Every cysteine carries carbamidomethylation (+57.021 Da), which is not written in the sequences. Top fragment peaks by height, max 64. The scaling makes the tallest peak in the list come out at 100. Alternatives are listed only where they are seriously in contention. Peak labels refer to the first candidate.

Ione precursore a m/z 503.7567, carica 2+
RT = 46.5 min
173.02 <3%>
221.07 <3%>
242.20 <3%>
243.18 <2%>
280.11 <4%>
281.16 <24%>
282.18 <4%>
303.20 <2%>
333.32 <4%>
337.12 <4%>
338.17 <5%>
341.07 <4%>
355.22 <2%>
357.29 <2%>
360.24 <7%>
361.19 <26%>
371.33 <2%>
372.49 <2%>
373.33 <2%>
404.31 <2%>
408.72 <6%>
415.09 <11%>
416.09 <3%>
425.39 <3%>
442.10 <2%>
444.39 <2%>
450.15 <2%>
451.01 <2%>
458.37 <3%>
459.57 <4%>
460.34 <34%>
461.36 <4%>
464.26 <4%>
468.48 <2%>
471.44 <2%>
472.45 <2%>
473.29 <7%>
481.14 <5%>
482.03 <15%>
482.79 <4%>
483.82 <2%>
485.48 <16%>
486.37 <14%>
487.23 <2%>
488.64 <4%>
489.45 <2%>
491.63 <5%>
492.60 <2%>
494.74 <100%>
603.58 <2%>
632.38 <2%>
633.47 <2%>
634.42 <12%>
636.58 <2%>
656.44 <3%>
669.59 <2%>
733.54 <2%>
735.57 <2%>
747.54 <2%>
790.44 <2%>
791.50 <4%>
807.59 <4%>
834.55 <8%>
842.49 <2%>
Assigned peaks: y3 = 333.32, y4 = 404.31, y6 = 634.42, y7 = 747.54, y8 = 834.55, b1 = 173.02, b3 = 373.33, b2-H2O = 242.20, b3-H2O = 355.22, b6-H2O = 656.44, parent-H2O²⁺ = 494.74
Rank 1: [+43.0058]-ESLETASVK (85%)
Elemental formula: C41H71N11O18 | Monoisotopic mass: 1005.4979 Da | Share of listed intensity explained: 33% | Bonds covered: 5 of 8 | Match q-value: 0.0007

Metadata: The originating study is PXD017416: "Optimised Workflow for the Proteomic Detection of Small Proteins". Species sampled: Bacillus subtilis subsp. subtilis str. 168. The sample: strain: 168 trp+; material: cells; extract: Lys-C digest; method: LTQ Orbitrap Elite, CID. Spectra were acquired by CID fragmentation. The fragment scans are low resolution (about ±0.5 m/z).